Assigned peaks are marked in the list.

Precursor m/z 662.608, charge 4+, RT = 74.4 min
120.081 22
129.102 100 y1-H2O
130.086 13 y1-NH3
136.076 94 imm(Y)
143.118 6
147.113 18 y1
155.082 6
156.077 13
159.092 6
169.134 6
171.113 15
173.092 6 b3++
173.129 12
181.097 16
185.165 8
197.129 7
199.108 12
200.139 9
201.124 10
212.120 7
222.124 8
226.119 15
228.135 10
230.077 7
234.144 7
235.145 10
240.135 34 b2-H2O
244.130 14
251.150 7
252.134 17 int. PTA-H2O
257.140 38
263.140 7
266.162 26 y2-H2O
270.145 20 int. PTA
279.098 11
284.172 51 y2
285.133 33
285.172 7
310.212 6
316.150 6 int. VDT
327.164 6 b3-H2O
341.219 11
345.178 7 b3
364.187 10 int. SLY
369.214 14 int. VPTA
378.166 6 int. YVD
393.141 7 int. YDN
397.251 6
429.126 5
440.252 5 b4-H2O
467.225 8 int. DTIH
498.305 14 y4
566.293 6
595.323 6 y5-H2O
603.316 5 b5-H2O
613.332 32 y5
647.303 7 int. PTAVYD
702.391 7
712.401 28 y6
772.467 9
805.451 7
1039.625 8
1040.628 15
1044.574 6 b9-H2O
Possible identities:
#1 EKSLYVDKVPTAVYDNLVDTIHK, probability 0.90
Modifications: none
Intensity explained: 57%
Cleavages seen: 6 of 22
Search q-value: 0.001
Taxon: Treponema denticola
Precursor neutral mass: 2646.403 Da

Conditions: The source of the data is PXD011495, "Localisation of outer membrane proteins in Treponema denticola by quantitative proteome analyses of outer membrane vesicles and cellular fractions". This sample is of Treponema denticola ATCC 35405 origin. Recorded for this sample: strain: ATCC 35405. Digest: trypsin. MS instrument: Q Exactive | fragmentation: HCD.